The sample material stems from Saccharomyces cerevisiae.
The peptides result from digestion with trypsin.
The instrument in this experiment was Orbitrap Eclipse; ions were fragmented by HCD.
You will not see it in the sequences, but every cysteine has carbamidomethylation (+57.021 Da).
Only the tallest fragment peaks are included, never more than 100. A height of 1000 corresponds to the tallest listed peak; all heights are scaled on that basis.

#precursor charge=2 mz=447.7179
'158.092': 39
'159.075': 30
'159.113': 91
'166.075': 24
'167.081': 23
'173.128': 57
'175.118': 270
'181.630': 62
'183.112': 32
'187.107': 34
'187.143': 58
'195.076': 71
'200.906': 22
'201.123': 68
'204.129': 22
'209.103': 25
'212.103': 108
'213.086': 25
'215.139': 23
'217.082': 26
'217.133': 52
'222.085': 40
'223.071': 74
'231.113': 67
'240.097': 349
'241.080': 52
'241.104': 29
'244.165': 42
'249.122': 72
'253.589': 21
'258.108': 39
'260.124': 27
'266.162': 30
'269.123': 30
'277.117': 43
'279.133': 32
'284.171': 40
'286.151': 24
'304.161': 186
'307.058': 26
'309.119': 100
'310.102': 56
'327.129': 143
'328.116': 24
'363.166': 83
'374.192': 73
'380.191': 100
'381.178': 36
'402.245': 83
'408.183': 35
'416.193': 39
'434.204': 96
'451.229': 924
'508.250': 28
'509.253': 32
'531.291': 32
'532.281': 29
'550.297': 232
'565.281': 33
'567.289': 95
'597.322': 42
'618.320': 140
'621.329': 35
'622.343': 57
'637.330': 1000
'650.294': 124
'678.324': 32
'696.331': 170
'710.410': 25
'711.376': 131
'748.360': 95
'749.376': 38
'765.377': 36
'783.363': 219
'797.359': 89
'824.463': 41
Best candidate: EQSVFER
Reliability: 0.99
PTMs: none
Formula: C38H59N11O14
Precursor mass error: -3.4 ppm
Protein's organism: Saccharomyces cerevisiae
Order taken from the database: E1-Q2
Fragment ions:
175.12: y1
304.16: y2
451.23: y3
550.30: y4
637.33: y5
258.11: b2
158.09: y1-NH3
286.15: y2-H2O
434.20: y3-NH3
748.36: y6-NH3
374.19: y6-H2O^2+
240.10: b2-H2O
241.08: b2-NH3
327.13: b3-H2O
328.12: b3-NH3
159.11: SV-CO internal
187.11: SV internal
249.12: FE-CO internal
277.12: FE internal